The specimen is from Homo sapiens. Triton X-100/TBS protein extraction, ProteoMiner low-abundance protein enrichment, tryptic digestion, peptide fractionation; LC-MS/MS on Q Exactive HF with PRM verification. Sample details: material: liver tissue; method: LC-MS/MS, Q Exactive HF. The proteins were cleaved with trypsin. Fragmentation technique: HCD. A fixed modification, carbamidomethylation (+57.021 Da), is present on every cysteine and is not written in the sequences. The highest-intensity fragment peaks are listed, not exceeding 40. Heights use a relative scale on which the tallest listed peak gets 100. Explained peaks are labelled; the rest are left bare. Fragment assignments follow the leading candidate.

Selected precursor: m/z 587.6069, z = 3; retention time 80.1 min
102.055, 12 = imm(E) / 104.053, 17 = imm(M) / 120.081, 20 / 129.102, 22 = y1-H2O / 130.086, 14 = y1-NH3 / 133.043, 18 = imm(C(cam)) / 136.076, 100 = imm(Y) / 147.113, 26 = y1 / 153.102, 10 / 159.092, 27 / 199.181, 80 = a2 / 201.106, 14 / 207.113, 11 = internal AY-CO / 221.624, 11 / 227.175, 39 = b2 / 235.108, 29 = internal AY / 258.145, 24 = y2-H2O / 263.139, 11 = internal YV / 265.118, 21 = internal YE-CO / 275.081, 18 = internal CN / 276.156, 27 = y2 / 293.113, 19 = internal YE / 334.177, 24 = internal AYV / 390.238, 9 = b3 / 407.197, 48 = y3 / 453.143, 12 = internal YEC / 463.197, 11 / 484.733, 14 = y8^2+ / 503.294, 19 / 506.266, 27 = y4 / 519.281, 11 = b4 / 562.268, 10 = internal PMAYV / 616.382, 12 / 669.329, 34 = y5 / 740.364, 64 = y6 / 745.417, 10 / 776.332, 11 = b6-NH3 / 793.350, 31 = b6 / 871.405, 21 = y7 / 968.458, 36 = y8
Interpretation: LLYECNPMAYVMEK - firm, 99%
Molecular formula: C78H121N17O23S3; Theoretical neutral mass: 1759.7983 Da; Precursor error: +0.3 ppm; Share of listed intensity explained: 86%; Backbone bonds with an ion: 11 of 13; From protein: Fructose-1,6-bisphosphatase 1 (FBP1, P09467); Taxon: Homo sapiens